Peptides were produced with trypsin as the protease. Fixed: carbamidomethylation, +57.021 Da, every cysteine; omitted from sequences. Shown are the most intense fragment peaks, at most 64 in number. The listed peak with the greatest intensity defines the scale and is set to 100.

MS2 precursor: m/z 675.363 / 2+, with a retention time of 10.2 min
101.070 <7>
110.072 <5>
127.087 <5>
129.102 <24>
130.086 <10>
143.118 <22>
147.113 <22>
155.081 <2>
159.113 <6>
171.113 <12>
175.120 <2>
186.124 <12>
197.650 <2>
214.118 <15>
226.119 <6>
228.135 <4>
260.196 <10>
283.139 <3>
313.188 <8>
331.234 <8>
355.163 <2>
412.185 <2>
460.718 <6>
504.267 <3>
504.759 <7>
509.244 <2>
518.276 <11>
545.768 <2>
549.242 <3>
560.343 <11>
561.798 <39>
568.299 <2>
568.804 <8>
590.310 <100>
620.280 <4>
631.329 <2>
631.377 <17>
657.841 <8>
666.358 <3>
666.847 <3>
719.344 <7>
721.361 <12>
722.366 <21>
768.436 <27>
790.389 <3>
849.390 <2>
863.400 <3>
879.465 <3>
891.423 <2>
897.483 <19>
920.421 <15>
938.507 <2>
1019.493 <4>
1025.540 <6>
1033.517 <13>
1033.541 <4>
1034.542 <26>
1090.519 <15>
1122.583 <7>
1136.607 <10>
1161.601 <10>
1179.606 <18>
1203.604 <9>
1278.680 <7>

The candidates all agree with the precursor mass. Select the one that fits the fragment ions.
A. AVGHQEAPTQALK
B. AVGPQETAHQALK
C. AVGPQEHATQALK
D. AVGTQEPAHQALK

Answer: C, AVGPQEHATQALK. A count of matched b and y ions gives 17 for A, 18 for B, 22 for C and 15 for D.

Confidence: confident
Marked peaks: [(147.113, "y1+"), (260.196, "y2+"), (331.234, "y3+"), (560.343, "y5+"), (631.377, "y6+"), (768.436, "y7+"), (897.483, "y8+"), (1025.540, "y9+"), (1122.583, "y10+"), (561.798, "y10++"), (1179.606, "y11+"), (590.310, "y11++"), (1278.680, "y12+"), (171.113, "b2+"), (228.135, "b3+"), (719.344, "b7+"), (790.389, "b8+"), (891.423, "b9+"), (1019.493, "b10+"), (1090.519, "b11+"), (545.768, "b11++"), (1203.604, "b12+"), (129.102, "y1-H2O+"), (130.086, "y1-NH3+"), (879.465, "y8-H2O+"), (504.267, "y9-H2O++"), (504.759, "y9-NH3++"), (1161.601, "y11-H2O+"), (631.329, "y12-NH3++"), (143.118, "a2+"), (666.358, "parent-H2O++"), (666.847, "parent-NH3++"), (127.087, "int(GP-CO)"), (155.081, "int(GP)"), (226.119, "int(PQ)"), (283.139, "int(GPQ)"), (313.188, "int(QAL)"), (355.163, "int(PQE)"), (412.185, "int(GPQE)"), (101.070, "immonium Q"), (110.072, "immonium H")]